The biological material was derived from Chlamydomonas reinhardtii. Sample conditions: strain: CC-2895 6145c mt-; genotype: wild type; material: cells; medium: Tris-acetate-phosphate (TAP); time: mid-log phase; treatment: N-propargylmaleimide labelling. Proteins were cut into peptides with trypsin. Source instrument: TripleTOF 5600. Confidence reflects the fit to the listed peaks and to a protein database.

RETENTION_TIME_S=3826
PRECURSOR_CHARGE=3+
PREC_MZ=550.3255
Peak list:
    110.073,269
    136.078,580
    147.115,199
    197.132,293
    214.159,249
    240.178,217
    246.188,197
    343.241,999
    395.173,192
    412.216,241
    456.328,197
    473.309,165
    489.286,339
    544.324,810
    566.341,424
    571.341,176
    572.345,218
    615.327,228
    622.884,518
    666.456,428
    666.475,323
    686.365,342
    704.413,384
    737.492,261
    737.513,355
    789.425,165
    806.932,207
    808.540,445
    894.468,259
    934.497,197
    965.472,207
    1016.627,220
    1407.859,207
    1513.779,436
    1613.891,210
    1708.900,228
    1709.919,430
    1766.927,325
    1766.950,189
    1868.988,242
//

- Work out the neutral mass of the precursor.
  The value is 1647.955 Da, the product of (m/z − 1.00728) and 3.

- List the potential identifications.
  QLYLDAHAAPILPVK, 99%

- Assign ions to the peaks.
  110.073: Imm-H, 136.078: Imm-Y, 147.115: y1, 197.132: internal PV, 214.159: a2, 246.188: y2, 343.241: y3, 395.173: internal DAHA, 412.216: b7-H2O²⁺, 456.328: y4, 473.309: y9²⁺, 544.324: parent-H2O³⁺, 566.341: y11²⁺, 615.327: b5-H2O, 622.884: y12²⁺, 666.456: y6, 686.365: b6-H2O, 704.413: y13²⁺, 737.492: y7, 808.540: y8, 894.468: b8-H2O, 965.472: b9-H2O, 1016.627: y10